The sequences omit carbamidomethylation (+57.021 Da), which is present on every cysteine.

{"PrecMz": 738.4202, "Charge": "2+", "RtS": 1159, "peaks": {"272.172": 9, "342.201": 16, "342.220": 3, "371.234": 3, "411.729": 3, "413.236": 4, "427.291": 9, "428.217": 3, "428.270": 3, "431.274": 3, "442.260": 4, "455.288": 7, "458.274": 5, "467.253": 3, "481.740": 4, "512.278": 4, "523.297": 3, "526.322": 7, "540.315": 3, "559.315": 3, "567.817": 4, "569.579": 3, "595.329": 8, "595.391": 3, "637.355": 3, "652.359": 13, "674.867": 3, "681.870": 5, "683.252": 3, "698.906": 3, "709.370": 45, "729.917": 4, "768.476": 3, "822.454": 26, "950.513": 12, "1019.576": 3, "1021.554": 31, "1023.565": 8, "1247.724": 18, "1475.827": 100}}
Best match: LDLLAQLGGHSVPR, firm, 99%
Modified residues: none
Chemical formula: C65H110N20O19
Share of listed intensity explained: 86%
Bond coverage: 12 of 13
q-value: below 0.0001
Protein: Fumarate reductase 2 (OSM1, P21375)
Observed mass: 1474.826 Da
Residues the ladder does not order: P13-R14
Fragment matches:
* 272.172 = y2
* 371.234 = y3
* 458.274 = y4
* 595.329 = y5
* 652.359 = y6
* 709.370 = y7
* 822.454 = y8
* 411.729 = y8^2+
* 950.513 = y9
* 1021.554 = y10
* 567.817 = y11^2+
* 1247.724 = y12
* 681.870 = y13^2+
* 342.201 = b3
* 455.288 = b4
* 526.322 = b5
* 467.253 = y9-NH3^2+
* 559.315 = y11-NH3^2+
* 637.355 = b6-NH3
* 427.291 = a4
* 729.917 = p-NH3^2+
* 1475.827 = p
* 413.236 = internal DLLA

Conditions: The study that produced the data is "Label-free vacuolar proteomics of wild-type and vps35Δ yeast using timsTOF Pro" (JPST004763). The sample analysed here came from Saccharomyces cerevisiae. Experimental condition: strain: BY4741; material: isolated vacuoles; genotype: vps35 deletion; time: stationary phase. Proteolysis: trypsin. These spectra were measured on timsTOF Pro.